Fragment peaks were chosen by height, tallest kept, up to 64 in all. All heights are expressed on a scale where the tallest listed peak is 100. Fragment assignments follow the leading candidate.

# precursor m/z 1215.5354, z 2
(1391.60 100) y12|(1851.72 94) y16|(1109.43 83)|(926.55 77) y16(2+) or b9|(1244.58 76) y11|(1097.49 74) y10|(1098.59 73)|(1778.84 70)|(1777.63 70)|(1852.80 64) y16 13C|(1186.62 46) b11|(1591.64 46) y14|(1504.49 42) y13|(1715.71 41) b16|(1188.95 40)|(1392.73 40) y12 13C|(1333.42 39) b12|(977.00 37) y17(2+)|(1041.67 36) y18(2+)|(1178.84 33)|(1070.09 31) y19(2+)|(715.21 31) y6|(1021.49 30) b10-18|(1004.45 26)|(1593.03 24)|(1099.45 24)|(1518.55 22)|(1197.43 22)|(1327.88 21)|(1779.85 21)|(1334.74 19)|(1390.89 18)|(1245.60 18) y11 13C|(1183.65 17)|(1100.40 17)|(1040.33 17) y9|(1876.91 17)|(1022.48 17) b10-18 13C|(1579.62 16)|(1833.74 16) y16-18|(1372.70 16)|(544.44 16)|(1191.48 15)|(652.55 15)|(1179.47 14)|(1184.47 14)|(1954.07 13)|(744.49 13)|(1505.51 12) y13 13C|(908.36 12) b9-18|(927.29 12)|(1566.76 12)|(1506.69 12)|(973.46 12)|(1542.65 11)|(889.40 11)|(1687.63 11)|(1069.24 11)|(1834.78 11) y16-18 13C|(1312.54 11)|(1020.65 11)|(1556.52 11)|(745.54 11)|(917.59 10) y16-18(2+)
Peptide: SFGGETPYSIM[+15.9949]FGPDIC[+57.0215]GYSTK, confident
Molecular formula: C108H156N24O36S2; Monoisotopic mass: 2429.0556 Da; Precursor error: +0.3 ppm; Bond coverage: 11 of 21; Residues the ladder does not order: S1-G3, P7-Y8, P14-I16, C17-K22

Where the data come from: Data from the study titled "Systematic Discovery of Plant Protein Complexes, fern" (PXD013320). Sample source (organism): Ceratopteris richardii. The sample: run type: fraction series; material: frond extract; extract: native extract, size exclusion chromatography. Digestion protease: trypsin. Instrument for these spectra: Orbitrap Fusion. Fragment masses are of low resolution, good to about 0.5 m/z.